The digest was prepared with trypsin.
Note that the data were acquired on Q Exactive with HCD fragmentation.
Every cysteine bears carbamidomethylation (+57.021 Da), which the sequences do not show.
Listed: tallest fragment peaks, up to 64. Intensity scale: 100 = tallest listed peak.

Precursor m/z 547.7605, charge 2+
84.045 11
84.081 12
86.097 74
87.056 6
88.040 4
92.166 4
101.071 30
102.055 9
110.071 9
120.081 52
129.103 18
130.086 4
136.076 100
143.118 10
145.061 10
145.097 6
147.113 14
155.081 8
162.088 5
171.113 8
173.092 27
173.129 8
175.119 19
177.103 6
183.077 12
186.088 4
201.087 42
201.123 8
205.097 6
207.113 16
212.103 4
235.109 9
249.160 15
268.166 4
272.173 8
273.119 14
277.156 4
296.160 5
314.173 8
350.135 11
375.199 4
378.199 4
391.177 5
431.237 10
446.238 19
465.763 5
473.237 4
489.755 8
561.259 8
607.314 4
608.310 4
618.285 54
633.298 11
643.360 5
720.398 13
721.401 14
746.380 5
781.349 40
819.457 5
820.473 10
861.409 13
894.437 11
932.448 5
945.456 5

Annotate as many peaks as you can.
m/z 175.119: y1 +R
m/z 375.199: y3 +AE
m/z 446.238: y4 +A
m/z 561.259: y5 +D
m/z 618.285: y6 +G
m/z 781.349: y7 +Y
m/z 391.177: y7++
m/z 894.437: y8 +L
m/z 201.087: b2 +EA
m/z 314.173: b3 +L
m/z 183.077: b2-H2O
m/z 296.160: b3-H2O
m/z 102.055: a1
m/z 173.092: a2
m/z 249.160: internal LY-CO
m/z 277.156: internal LY
m/z 84.045: Imm-E-H2O
m/z 86.097: Imm-L/I
m/z 88.040: Imm-D
m/z 136.076: Imm-Y

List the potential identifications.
{"EALYGDAAER": "very strong"}

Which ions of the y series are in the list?
y1, y3, y4, y5, y6, y7 and y8.

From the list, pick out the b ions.
b2 and b3.

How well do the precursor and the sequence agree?
Error +2.2 ppm vs. calculated m/z 547.7593.